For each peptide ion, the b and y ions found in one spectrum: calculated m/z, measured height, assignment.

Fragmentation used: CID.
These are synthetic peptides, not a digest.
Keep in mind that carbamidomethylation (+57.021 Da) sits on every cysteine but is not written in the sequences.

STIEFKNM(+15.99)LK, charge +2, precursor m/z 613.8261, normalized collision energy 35
189.09(5) = b(2)
260.20(5) = y(2)
302.17(6) = b(3)
325.19(1) = y(5) 2+
398.72(12) = y(6) 2+
407.23(7) = y(3)
431.21(20) = b(4)
463.24(15) = y(7) 2+
484.23(4) = b(8) 2+
519.79(100) = y(8) 2+
521.28(59) = y(4)
570.31(17) = y(9) 2+
578.28(12) = b(5)
649.37(43) = y(5)
706.38(5) = b(6)
796.44(95) = y(6)
820.42(6) = b(7)
925.48(62) = y(7)
967.46(6) = b(8)
1038.57(15) = y(8)
1080.54(12) = b(9)
1139.61(1) = y(9)

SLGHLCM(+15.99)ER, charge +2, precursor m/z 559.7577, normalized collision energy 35
175.12(3) = y(1)
201.12(4) = b(2)
258.14(1) = b(3)
304.16(3) = y(2)
395.20(15) = b(4)
408.18(1) = b(7) 2+
431.19(39) = y(6) 2+
451.20(6) = y(3)
459.70(100) = y(7) 2+
508.29(19) = b(5)
516.24(8) = y(8) 2+
611.23(37) = y(4)
668.32(4) = b(6)
724.31(45) = y(5)
815.35(3) = b(7)
861.37(4) = y(6)
918.39(17) = y(7)
944.40(6) = b(8)

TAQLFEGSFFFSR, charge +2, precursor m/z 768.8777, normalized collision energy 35
262.15(9) = y(2)
301.15(11) = b(3)
395.70(1) = y(6) 2+
409.22(23) = y(3)
414.23(17) = b(4)
424.21(1) = y(7) 2+
556.29(41) = y(4)
561.30(22) = b(5)
562.26(11) = y(9) 2+
682.84(59) = y(11) 2+
690.35(30) = b(6)
703.36(32) = y(5)
718.35(4) = y(12) 2+
747.37(13) = b(7)
790.39(28) = y(6)
834.40(9) = b(8)
847.41(100) = y(7)
976.45(95) = y(8)
981.47(12) = b(9)
1123.52(81) = y(9)
1128.54(14) = b(10)
1236.60(29) = y(10)
1275.60(10) = b(11)
1362.64(3) = b(12)
1364.66(3) = y(11)
1435.70(1) = y(12)

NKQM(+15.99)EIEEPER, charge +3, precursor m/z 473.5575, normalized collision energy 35
175.12(5) = y(1)
186.11(1) = b(3) 2+
201.11(9) = y(3) 2+
243.15(5) = b(2)
259.62(2) = b(4) 2+
265.63(2) = y(4) 2+
304.16(2) = y(2)
324.14(14) = b(5) 2+
330.15(6) = y(5) 2+
371.20(7) = b(3)
380.69(64) = b(6) 2+
386.70(10) = y(6) 2+
401.21(52) = y(3)
445.21(30) = b(7) 2+
451.22(4) = y(7) 2+
509.73(36) = b(8) 2+
518.24(5) = b(4)
524.73(2) = y(8) 2+
530.26(41) = y(4)
588.76(11) = y(9) 2+
622.78(1) = b(10) 2+
647.28(24) = b(5)
652.81(2) = y(10) 2+
659.30(100) = y(5)
760.37(11) = b(6)
772.38(6) = y(6)
889.41(4) = b(7)
901.43(1) = y(7)
1018.45(2) = b(8)
1176.52(1) = y(9)

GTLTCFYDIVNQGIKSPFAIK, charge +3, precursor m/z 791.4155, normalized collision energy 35
260.20(1) = y(2)
272.16(1) = b(3)
288.18(1) = y(5) 2+
331.23(1) = y(3)
373.21(13) = b(4)
395.74(3) = y(7) 2+
452.29(1) = y(8) 2+
478.30(2) = y(4)
480.80(5) = y(9) 2+
533.24(9) = b(5)
544.83(4) = y(10) 2+
575.36(3) = y(5)
601.85(32) = y(11) 2+
651.38(32) = y(12) 2+
662.39(21) = y(6)
680.31(7) = b(6)
707.92(22) = y(13) 2+
765.44(55) = y(14) 2+
790.48(1) = y(7)
843.37(7) = b(7)
846.97(89) = y(15) 2+
855.93(1) = b(15) 2+
899.45(4) = b(16) 2+
903.57(2) = y(8)
920.50(100) = y(16) 2+
958.40(5) = b(8)
960.59(4) = y(9)
1021.51(2) = b(18) 2+
1057.02(9) = b(19) 2+
1071.48(8) = b(9)
1158.11(1) = y(20) 2+
1170.55(5) = b(10)
1202.69(2) = y(11)
1284.59(1) = b(11)
1412.65(1) = b(12)
1414.84(1) = y(13)
1582.76(1) = b(14)

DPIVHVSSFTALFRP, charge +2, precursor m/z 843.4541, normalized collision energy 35
272.17(1) = y(2)
326.17(4) = b(3)
419.24(1) = y(3)
425.24(3) = b(4)
426.24(1) = y(7) 2+
532.32(2) = y(4)
562.30(4) = b(5)
562.81(1) = y(10) 2+
577.80(1) = b(11) 2+
603.36(3) = y(5)
631.34(8) = y(11) 2+
634.34(1) = b(12) 2+
661.37(8) = b(6)
680.87(7) = y(12) 2+
704.41(4) = y(6)
707.87(1) = b(13) 2+
737.41(2) = y(13) 2+
748.40(3) = b(7)
785.92(100) = b(14) 2+
785.94(100) = y(14) 2+
835.43(1) = b(8)
851.48(2) = y(7)
938.51(4) = y(8)
982.50(1) = b(9)
1025.54(23) = y(9)
1083.55(1) = b(10)
1124.61(12) = y(10)
1154.58(2) = b(11)
1261.67(15) = y(11)
1267.67(1) = b(12)
1360.74(3) = y(12)
1414.74(1) = b(13)
1570.84(1) = b(14)
1570.87(1) = y(14)

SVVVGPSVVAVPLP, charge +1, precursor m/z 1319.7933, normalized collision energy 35
385.24(1) = b(4)
425.28(1) = y(4)
442.27(1) = b(5)
496.31(1) = y(5)
539.32(4) = b(6)
595.38(1) = y(6)
626.35(1) = b(7)
694.45(1) = y(7)
725.42(4) = b(8)
824.49(7) = b(9)
878.53(6) = y(9)
895.52(27) = b(10)
935.56(4) = y(10)
994.59(100) = b(11)
1034.62(3) = y(11)
1091.65(13) = b(12)
1133.69(1) = y(12)
1204.73(45) = b(13)
1232.76(1) = y(13)